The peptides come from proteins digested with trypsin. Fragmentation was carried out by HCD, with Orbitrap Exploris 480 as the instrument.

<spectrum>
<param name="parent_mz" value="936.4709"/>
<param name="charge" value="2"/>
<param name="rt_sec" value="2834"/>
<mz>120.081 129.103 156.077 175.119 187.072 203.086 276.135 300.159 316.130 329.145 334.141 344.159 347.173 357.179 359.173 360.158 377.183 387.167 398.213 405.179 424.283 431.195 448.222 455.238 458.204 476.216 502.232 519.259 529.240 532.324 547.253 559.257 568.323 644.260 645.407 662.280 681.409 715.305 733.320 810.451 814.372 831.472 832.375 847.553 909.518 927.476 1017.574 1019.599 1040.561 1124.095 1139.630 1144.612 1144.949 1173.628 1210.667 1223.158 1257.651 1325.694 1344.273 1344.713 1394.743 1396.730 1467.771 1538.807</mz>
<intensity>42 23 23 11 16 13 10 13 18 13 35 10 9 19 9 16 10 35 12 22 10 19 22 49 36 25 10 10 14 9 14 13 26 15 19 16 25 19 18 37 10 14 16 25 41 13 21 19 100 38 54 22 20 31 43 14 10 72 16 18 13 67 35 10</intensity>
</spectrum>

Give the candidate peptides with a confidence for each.
EGFAAADAVMVELLGGGKH (confidence 99%)

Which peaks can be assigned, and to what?
mz,ion
120.08,immonium F
156.08,y1
187.07,b2
276.14,internal GFA
316.13,b3-H2O
329.15,internal AAAD
334.14,b3
347.17,internal GFAA
357.18,internal ADAV
360.16,internal MVE
377.18,a4
387.17,b4-H2O
398.21,y4
405.18,b4
448.22,a5
455.24,y5
458.20,b5-H2O
476.22,b5
519.26,a6
529.24,b6-H2O
547.25,b6
568.32,y6
662.28,b7
681.41,y7
715.31,b8-H2O
733.32,b8
810.45,y8
814.37,b9-H2O
909.52,y9
927.48,precursor-H2O 2+
1040.56,y10
1139.63,y11
1210.67,y12
1325.69,y13
1396.73,y14
1467.77,y15
1538.81,y16
Probable co-eluting peptide: AMLQDIAVLTGGQVVSEDMGIKLENISVADLGTAKR (4+), giving y1 175.12, b2 203.09, y5 532.32, b5 559.26, y6 645.41, y8 831.47, y10 1017.57